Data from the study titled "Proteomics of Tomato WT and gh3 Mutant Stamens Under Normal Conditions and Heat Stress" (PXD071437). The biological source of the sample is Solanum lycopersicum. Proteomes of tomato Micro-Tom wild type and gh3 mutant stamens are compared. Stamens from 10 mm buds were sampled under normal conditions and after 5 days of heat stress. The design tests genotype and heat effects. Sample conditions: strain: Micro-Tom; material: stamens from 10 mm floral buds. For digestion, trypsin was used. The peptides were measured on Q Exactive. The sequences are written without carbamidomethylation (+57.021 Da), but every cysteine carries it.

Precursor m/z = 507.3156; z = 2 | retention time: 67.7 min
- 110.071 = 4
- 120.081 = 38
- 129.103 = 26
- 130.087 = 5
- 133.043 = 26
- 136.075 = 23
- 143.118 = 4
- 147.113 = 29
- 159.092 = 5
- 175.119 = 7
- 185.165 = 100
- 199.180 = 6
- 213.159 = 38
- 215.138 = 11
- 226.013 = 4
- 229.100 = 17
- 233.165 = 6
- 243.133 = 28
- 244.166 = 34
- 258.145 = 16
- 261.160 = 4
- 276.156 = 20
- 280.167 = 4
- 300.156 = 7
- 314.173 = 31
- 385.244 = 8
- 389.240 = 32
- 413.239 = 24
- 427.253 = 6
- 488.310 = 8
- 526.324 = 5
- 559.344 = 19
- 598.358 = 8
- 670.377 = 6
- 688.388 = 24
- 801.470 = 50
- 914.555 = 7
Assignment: VLLEAVIEK [0.99]
Modifications: none
Formula: C47H84N10O14
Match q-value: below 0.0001
Precursor neutral mass: 1012.617 Da
Order not shown by the fragments: none
Annotated peaks:
- 110.071 = 4 <?>
- 120.081 = 38 <?>
- 129.103 = 26 <y1-H2O>
- 130.087 = 5 <y1-NH3>
- 133.043 = 26 <?>
- 136.075 = 23 <?>
- 143.118 = 4 <?>
- 147.113 = 29 <y1>
- 159.092 = 5 <?>
- 175.119 = 7 <?>
- 185.165 = 100 <a2>
- 199.180 = 6 <?>
- 213.159 = 38 <b2>
- 215.138 = 11 <int. LE-CO>
- 226.013 = 4 <?>
- 229.100 = 17 <?>
- 233.165 = 6 <?>
- 243.133 = 28 <int. LE>
- 244.166 = 34 <?>
- 258.145 = 16 <y2-H2O>
- 261.160 = 4 <?>
- 276.156 = 20 <y2>
- 280.167 = 4 <?>
- 300.156 = 7 <int. EAV>
- 314.173 = 31 <int. LEA>
- 385.244 = 8 <?>
- 389.240 = 32 <y3>
- 413.239 = 24 <int. LEAV>
- 427.253 = 6 <int. LLEA>
- 488.310 = 8 <y4>
- 526.324 = 5 <b5>
- 559.344 = 19 <y5>
- 598.358 = 8 <?>
- 670.377 = 6 <y6-H2O>
- 688.388 = 24 <y6>
- 801.470 = 50 <y7>
- 914.555 = 7 <y8>